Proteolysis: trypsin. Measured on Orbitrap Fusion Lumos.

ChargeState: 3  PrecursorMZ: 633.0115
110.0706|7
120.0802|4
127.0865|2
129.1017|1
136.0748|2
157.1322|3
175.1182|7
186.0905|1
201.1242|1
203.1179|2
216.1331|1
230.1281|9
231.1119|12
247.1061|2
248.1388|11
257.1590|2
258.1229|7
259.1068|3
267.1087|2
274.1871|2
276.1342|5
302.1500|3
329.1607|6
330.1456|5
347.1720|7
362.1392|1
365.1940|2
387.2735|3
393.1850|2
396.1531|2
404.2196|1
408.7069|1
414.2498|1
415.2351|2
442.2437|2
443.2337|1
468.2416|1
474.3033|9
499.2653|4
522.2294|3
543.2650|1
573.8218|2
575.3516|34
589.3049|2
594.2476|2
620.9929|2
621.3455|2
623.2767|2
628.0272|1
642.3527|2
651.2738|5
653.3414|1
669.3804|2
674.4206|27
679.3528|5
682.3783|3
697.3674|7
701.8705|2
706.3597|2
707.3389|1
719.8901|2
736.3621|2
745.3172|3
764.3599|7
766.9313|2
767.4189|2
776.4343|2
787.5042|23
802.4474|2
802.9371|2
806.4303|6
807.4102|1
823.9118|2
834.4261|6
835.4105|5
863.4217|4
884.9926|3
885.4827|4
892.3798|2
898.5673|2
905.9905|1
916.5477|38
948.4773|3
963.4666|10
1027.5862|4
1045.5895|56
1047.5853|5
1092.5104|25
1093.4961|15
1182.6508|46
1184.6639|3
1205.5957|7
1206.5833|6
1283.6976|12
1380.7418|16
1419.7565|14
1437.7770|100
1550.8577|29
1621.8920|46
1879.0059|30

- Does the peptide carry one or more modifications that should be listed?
  Negative.

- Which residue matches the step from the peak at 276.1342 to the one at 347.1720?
  Subtraction gives 71.0378, which matches the residue mass of alanine (A) (71.0371).

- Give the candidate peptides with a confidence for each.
  QFALGPTHEELVTSIVR (very strong)

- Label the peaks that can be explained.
  175.1182 -> y1; 274.1871 -> y2; 387.2735 -> y3; 474.3033 -> y4; 575.3516 -> y5; 674.4206 -> y6; 787.5042 -> y7; 916.5477 -> y8; 1045.5895 -> y9; 1182.6508 -> y10; 1283.6976 -> y11; 642.3527 -> y11 2+; 1380.7418 -> y12; 1437.7770 -> y13; 1550.8577 -> y14; 1621.8920 -> y15; 884.9926 -> y16 2+; 276.1342 -> b2; 347.1720 -> b3; 257.1590 -> y2-NH3; 1027.5862 -> y9-H2O; 1419.7565 -> y13-H2O; 766.9313 -> y14-H2O 2+; 767.4189 -> y14-NH3 2+; 802.4474 -> y15-H2O 2+; 802.9371 -> y15-NH3 2+; 258.1229 -> b2-H2O; 259.1068 -> b2-NH3; 329.1607 -> b3-H2O; 330.1456 -> b3-NH3; 442.2437 -> b4-H2O; 443.2337 -> b4-NH3; 499.2653 -> b5-H2O; 697.3674 -> b7-H2O; 834.4261 -> b8-H2O; 835.4105 -> b8-NH3; 963.4666 -> b9-H2O; 1092.5104 -> b10-H2O; 1093.4961 -> b10-NH3; 1205.5957 -> b11-H2O; 1206.5833 -> b11-NH3; 248.1388 -> a2; 201.1242 -> internal VT; 267.1087 -> internal HE; 396.1531 -> internal HEE; 707.3389 -> internal PTHEEL; 110.0706 -> immonium H; 120.0802 -> immonium F

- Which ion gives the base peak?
  m/z 1437.7770 is y13: the last 13 residues (GPTHEELVTSIVR), charge 1+.

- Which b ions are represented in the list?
  b2 and b3.

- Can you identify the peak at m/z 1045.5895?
  Peak m/z 1045.5895 -> y9: the last 9 residues (EELVTSIVR), charge 1+.

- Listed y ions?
  y1, y2, y3, y4, y5, y6, y7, y8, y9, y10, y11, y12, y13, y14, y15 and y16.